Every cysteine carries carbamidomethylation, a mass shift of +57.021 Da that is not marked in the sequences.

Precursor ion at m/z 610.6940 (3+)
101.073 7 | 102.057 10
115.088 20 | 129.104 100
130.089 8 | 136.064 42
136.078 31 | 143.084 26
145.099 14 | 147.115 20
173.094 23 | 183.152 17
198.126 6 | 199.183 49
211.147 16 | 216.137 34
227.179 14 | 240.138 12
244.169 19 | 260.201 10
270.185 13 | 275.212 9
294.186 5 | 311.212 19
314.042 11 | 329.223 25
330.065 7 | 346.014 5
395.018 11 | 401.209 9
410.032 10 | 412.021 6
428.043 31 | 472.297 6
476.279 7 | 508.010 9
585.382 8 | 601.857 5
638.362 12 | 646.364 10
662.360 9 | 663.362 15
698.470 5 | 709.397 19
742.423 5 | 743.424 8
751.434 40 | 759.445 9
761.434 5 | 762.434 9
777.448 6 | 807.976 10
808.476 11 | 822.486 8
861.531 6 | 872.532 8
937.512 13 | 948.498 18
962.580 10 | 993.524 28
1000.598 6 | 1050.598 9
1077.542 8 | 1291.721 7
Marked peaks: 101.073 imm(Q), 102.057 imm(E), 129.104 y1-H2O, 130.089 y1-NH3, 136.078 imm(Y), 147.115 y1, 198.126 b2-H2O, 216.137 b2, 270.185 b5^2, 275.212 y2, 311.212 b3-H2O, 329.223 b3, 646.364 y10^2, 742.423 y6-NH3, 743.424 PIYQQI internal, 751.434 y12^2, 759.445 y6, 807.976 y13^2, 808.476 y13^2 13C, 872.532 y7, 1000.598 y8, 1291.721 y10
Interpretation: SKLPIYQQIQNEIKK [0.99]
PTMs: none
Elemental formula: C83H140N22O24
Precursor mass error: +10.4 ppm
Share of listed intensity explained: 41%
Bond coverage: 8 of 14
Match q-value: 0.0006
Protein: GntR family transcriptional regulator (BTBSAS_10168, A0A1D2KX73)
Residues: 6-20
Observed mass: 1829.060 Da
Residues the ladder does not order: S1-K2, P4-I5, Y6-Q7, Q10-I13

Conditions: Sample details: material: bacterial cells; medium: meat simulation medium; time: exponential growth phase. Digestion protease: trypsin. Run on Q Exactive HF-X, fragmented with HCD.